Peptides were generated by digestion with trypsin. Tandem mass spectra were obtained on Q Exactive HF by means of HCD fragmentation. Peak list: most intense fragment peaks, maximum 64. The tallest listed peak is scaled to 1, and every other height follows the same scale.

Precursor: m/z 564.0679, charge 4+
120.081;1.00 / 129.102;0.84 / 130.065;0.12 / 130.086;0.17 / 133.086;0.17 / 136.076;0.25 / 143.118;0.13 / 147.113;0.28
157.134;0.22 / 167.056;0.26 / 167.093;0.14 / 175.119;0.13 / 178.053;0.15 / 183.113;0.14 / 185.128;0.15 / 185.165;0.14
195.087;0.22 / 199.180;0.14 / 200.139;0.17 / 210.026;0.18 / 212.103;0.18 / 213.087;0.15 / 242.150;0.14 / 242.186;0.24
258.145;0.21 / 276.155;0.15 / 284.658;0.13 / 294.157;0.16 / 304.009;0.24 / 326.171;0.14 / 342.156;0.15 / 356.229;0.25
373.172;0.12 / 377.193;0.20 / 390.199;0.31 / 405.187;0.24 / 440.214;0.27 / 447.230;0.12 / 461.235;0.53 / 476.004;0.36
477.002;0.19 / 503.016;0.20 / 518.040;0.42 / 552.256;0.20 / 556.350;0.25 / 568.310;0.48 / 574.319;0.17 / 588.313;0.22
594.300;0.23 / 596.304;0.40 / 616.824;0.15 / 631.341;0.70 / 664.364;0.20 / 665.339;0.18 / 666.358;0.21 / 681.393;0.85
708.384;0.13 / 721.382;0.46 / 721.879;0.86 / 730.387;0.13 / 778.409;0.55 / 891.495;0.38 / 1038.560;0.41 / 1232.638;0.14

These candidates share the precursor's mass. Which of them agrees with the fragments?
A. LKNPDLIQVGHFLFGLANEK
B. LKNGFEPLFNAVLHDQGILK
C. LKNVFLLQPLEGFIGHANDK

A, which is LKNPDLIQVGHFLFGLANEK.

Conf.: firm
What each peak is: 120.081 Imm-F | 721.879 y(13)-NH3²⁺ | 681.393 b(6) | 129.102 y(1)-H2O | 631.341 y(6) | 778.409 y(7) | 461.235 y(4) | 568.310 b(5) | 721.382 y(13)-H2O²⁺ | 1038.560 y(9) | 891.495 y(8) | 390.199 y(3) | 147.113 y(1) | 440.214 internal NPDL | 356.229 b(3) | 242.186 b(2) | 157.134 internal LA-CO | 588.313 y(10)²⁺ | 195.087 internal GH | 258.145 y(2)-H2O | 666.358 y(12)²⁺ | 664.364 b(6)-NH3 | 212.103 internal NP | 130.086 y(1)-NH3 | 574.319 y(5) | 294.157 internal VGH | 213.087 internal PD | 276.155 y(2) | 342.156 internal GHF | 185.128 internal LA | 616.824 y(11)²⁺ | 242.150 internal IQ | 1232.638 y(11) | 326.171 internal PDL | 167.093 internal GH-CO | 284.658 b(5)²⁺ | 730.387 y(13)²⁺ | 373.172 y(3)-NH3